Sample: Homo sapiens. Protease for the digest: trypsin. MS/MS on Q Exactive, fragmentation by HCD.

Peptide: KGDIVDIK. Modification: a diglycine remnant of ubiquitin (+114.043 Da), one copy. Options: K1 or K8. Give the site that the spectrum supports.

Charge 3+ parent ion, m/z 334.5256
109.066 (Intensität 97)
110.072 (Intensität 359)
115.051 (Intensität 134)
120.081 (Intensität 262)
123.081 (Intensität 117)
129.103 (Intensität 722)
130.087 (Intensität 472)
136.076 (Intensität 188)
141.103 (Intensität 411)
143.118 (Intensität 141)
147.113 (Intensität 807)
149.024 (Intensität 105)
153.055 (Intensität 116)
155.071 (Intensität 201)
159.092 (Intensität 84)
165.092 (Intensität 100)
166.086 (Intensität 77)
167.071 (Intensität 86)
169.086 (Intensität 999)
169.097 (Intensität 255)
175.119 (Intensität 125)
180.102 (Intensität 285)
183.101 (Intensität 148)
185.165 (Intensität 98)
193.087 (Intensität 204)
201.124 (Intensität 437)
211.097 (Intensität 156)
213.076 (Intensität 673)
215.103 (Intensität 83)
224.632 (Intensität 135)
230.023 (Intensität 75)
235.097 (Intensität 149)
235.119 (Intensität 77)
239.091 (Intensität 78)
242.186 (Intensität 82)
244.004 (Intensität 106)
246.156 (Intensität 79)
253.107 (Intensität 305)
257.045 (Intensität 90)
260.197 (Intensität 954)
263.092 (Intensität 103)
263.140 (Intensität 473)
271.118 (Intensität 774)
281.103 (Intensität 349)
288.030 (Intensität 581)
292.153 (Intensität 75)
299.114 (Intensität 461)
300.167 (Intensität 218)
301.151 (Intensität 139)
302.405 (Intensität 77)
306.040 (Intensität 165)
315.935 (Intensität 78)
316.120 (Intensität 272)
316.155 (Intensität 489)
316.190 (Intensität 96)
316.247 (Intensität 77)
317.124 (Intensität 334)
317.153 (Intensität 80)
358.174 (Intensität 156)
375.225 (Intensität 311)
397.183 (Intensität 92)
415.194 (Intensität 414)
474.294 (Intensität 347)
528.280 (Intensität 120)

The evidence from y1 at 147.113, y2 at 260.197 and b3 at 415.194 fits K1 and not K8. The modification lies on K1, hence K[GG]GDIVDIK.

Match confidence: 0.99
Explained peaks:
m/z 129.103: y1-H2O
m/z 130.087: y1-NH3
m/z 147.113: y1
m/z 242.186: y2-H2O
m/z 260.197: y2
m/z 300.167: b2
m/z 375.225: y3
m/z 397.183: b3-H2O
m/z 415.194: b3
m/z 474.294: y4
m/z 528.280: b4